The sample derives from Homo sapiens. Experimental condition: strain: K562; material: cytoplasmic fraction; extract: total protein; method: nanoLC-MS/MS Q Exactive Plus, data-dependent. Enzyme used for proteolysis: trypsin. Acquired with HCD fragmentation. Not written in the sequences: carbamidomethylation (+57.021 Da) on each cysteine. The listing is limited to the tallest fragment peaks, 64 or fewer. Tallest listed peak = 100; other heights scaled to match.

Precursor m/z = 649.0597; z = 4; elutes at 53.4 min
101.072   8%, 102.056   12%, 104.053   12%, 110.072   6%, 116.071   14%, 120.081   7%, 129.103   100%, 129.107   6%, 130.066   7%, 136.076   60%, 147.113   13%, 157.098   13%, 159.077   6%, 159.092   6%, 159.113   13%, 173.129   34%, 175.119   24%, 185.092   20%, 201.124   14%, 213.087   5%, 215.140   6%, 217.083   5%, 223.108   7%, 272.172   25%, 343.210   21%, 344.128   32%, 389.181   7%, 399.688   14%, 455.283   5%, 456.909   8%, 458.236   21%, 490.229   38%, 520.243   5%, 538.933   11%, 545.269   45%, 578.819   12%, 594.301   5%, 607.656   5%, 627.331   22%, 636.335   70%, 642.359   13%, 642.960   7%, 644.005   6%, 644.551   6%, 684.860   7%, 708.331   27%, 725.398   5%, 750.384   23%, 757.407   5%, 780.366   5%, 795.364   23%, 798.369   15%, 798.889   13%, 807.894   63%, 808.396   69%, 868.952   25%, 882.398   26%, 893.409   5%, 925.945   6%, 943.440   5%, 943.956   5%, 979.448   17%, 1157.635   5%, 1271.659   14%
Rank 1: KAVSRKDEELDPMDPSSYSDAPR [99%]
Molecular formula: C108H173N31O41S
Monoisotopic mass: 2592.2126 Da
Mass error: -1.1 ppm
Explained intensity: 65%
Bond coverage: 13 of 22
Source protein: Polyglutamine-binding protein 1 (PQBP1, O60828)
Position in protein: 192-214
Order not fixed by the main ion series: K1-L10
Fragment matches: immonium E at 102.056, immonium M at 104.053, immonium Y at 136.076, internal PS-CO at 157.098, y1+ at 175.119, internal PS at 185.092, internal DP at 213.087, y2+ at 272.172, y3+ at 343.210, internal DPM at 344.128, y7-H2O++ at 389.181, b12+++ at 456.909, y4+ at 458.236, y9++ at 490.229, b14+++ at 538.933, y5+ at 545.269, b10++ at 578.819, b11-H2O++ at 627.331, b11++ at 636.335, b12++ at 684.860, y6+ at 708.331, b13++ at 750.384, y7+ at 795.364, b14-H2O++ at 798.889, b14++ at 807.894, b14++ 13C at 808.396, y8+ at 882.398, y9+ at 979.448, b11+ at 1271.659